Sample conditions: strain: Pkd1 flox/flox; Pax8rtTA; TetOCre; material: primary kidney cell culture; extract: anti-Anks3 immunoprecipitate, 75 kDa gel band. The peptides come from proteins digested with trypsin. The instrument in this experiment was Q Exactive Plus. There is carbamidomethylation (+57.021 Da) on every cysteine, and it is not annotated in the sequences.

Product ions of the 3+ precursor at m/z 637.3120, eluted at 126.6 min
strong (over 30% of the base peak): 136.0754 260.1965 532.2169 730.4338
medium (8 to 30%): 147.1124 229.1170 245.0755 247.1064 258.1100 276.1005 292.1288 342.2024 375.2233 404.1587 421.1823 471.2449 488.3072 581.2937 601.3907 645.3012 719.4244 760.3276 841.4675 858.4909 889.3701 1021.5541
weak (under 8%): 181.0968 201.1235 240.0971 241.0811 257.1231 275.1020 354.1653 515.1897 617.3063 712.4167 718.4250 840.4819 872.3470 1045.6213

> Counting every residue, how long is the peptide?
The peptide is 15 residues long.

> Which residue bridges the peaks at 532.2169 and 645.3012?
Observed 113.0843, residue mass 113.0841, matched to leucine or isoleucine (L/I).

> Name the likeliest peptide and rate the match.
M[+15.9949]QQQLDEYQELLDIK [0.99]

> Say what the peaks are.
136.0754 immonium Y, 147.1124 y1, 201.1235 internal LD-CO, 229.1170 internal LD, 240.0971 internal QE-H2O, 245.0755 internal DE, 257.1231 internal QQ, 258.1100 internal QE, 260.1965 y2, 276.1005 b2, 292.1288 internal YQ, 342.2024 internal LLD, 375.2233 y3, 404.1587 b3, 471.2449 internal ELLD, 488.3072 y4, 515.1897 b4-NH3, 532.2169 b4, 601.3907 y5, 617.3063 a5, 645.3012 b5, 712.4167 y6-H2O, 730.4338 y6, 760.3276 b6, 840.4819 y7-H2O, 841.4675 y7-NH3, 858.4909 y7, 872.3470 b7-NH3, 889.3701 b7, 1021.5541 y8

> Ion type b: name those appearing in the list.
b2, b3, b4, b5, b6 and b7.

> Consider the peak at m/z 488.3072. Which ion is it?
m/z 488.3072 is due to y4, that is, the last 4 residues (LDIK), charge 1+.